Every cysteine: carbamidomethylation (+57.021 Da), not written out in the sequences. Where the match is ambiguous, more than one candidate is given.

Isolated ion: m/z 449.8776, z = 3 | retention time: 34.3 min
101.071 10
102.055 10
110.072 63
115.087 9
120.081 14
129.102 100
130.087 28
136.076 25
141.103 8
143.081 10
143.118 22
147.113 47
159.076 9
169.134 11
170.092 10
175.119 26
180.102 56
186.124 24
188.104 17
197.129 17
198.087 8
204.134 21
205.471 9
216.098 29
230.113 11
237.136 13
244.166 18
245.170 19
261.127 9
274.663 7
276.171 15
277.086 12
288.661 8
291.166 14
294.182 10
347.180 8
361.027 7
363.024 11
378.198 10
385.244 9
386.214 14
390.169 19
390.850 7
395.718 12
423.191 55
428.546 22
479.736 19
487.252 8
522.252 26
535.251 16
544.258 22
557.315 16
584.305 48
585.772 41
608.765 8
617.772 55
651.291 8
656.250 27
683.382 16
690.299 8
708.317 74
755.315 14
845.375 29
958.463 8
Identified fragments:
147.113: y1 +K
204.134: y2 +G
291.166: y3 +S
378.198: y4 +S
522.252: y6 +GS
651.291: y7 +E
708.317: y8 +G
845.375: y9 +H
423.191: y9++
958.463: y10 +L
479.736: y10++
544.258: y11++ +E
617.772: y12++ +M[+15.9949]
261.127: b2 +LM[+15.9949]
390.169: b3 +E
129.102: y1-H2O
130.087: y1-NH3
186.124: y2-H2O
690.299: y8-H2O
535.251: y11-H2O++
585.772: y12-CH4SO++
608.765: y12-H2O++
197.129: b2-CH4SO
428.546: prec-CH4SO+++
277.086: int. M[+15.9949]E
102.055: imm(E)
110.072: imm(H)
Assignment: LM[+15.9949]ELHGEGSSSGK
Estimated confidence: confident, 99%
Also possible: none found
Theoretical neutral mass: 1346.6136 Da | Precursor mass error: -2.0 ppm | Explained intensity: 57% | Bonds covered: 11 of 12 | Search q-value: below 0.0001 | Protein: Small ribosomal subunit protein eS1 (RPS3A, P61247) | Position in protein: 228-240 | Neutral mass: 1346.611 Da

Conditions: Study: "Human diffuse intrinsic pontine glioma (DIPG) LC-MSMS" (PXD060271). The sample was taken from Homo sapiens. Recorded for this sample: material: cells; extract: anti-Flag immunoprecipitation. Protease: trypsin. Precursors were fragmented using HCD; instrument: Q Exactive HF.